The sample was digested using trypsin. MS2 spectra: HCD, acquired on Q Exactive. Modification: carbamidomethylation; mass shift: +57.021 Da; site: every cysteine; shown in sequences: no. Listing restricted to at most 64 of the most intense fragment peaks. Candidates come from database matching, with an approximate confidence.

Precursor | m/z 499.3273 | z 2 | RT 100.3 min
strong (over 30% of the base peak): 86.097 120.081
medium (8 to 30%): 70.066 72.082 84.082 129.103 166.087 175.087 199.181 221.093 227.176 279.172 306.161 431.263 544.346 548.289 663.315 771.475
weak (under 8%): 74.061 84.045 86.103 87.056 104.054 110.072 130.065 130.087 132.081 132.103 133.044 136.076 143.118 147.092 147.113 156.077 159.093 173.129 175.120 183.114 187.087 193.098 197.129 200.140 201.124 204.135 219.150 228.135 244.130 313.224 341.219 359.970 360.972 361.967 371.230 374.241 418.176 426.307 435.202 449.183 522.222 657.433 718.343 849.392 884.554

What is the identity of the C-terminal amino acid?
Lysine, symbol K.

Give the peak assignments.
147.113 -> y1 +K, 204.135 -> y2 +G, 374.241 -> y4 +GL, 431.263 -> y5 +G, 544.346 -> y6 +I, 657.433 -> y7 +I, 771.475 -> y8 +N, 884.554 -> y9 +L, 227.176 -> b2 +LL, 341.219 -> b3 +N, 129.103 -> y1-H2O, 130.087 -> y1-NH3, 199.181 -> a2, 313.224 -> a3, 228.135 -> internal IGG, 84.082 -> imm. K-NH3, 86.097 -> imm. L/I, 87.056 -> imm. N

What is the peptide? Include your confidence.
LLNIIGGLGK (high)

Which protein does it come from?
Beta-hexosaminidase (NEMVEDRAFT_v1g237718, A7RET7), residues 375 to 384.